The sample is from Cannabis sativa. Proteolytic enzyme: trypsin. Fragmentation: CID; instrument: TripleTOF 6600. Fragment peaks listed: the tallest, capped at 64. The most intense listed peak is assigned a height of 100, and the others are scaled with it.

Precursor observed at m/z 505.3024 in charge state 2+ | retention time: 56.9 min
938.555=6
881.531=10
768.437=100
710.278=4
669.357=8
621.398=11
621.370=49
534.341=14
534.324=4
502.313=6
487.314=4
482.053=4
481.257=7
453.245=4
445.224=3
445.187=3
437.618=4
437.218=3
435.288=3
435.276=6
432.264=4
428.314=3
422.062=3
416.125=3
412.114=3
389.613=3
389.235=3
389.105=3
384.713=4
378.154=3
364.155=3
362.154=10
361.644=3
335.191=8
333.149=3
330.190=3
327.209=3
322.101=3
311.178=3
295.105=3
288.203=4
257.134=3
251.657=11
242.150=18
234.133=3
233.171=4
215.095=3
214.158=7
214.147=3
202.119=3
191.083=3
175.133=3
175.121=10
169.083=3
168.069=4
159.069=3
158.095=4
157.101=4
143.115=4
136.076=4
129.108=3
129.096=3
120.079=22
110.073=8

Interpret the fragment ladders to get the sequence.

The precursor has m/z 505.3024 and charge 2+, which gives a neutral mass of 1008.590 Da.

y ladder, read from the C-terminal end, beginning with water plus a proton (19.018):
y1 175.121: +156.103 = R
y2 288.203: +113.082 = L/I
y3 435.276: +147.073 = F
y4 534.341: +99.065 = V
y5 621.370: +87.029 = S
y6 768.437: +147.067 = F
y7 881.531: +113.094 = L/I
y8 938.555: +57.024 = G
What remains between the final y ion and the whole peptide (MH+)? 71.04 = A

This spectrum was matched to AGIFSVFIR, which has a computed mass of 1008.576 Da. These steps cannot tell L from I.

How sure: firm, 99%
Fragment annotation:
* 120.08 = Imm-F
* 158.10 = y1-NH3
* 175.12 = y1
* 214.16 = a3
* 242.15 = b3
* 288.20 = y2
* 432.26 = y7-H2O^2+
* 435.28 = y3
* 534.34 = y4
* 621.37 = y5
* 768.44 = y6
* 881.53 = y7
* 938.56 = y8